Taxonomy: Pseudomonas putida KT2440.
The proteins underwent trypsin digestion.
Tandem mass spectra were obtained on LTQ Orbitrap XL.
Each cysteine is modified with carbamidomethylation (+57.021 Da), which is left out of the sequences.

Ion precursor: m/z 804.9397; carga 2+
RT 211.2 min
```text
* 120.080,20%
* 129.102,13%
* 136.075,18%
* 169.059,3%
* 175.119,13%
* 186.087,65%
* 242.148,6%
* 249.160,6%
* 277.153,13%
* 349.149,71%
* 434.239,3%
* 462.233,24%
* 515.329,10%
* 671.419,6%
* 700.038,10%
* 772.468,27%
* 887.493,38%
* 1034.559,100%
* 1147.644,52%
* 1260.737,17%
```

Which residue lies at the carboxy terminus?
R, arginine.

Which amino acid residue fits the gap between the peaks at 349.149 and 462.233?
The residue mass of leucine or isoleucine (L/I) is 113.084, which matches the gap of 113.084.

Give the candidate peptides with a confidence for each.
1) GQYLIFDTGVINIR: 0.99

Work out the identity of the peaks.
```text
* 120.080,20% imm. F
* 129.102,13% ?
* 136.075,18% imm. Y
* 169.059,3% b_2-NH3
* 175.119,13% y_1
* 186.087,65% b_2
* 242.148,6% ?
* 249.160,6% int YL-CO
* 277.153,13% int YL
* 349.149,71% b_3
* 434.239,3% a_4
* 462.233,24% b_4
* 515.329,10% y_4
* 671.419,6% y_6
* 700.038,10% ?
* 772.468,27% y_7
* 887.493,38% y_8
* 1034.559,100% y_9
* 1147.644,52% y_10
* 1260.737,17% y_11
```

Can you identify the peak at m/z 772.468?
m/z 772.468 is due to y_7, that is, the last 7 residues (TGVINIR), charge 1+.

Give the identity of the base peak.
m/z: 1034.559 | Ion: y_9 | Description: the last 9 residues (FDTGVINIR), charge 1+

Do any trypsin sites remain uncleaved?
It has none.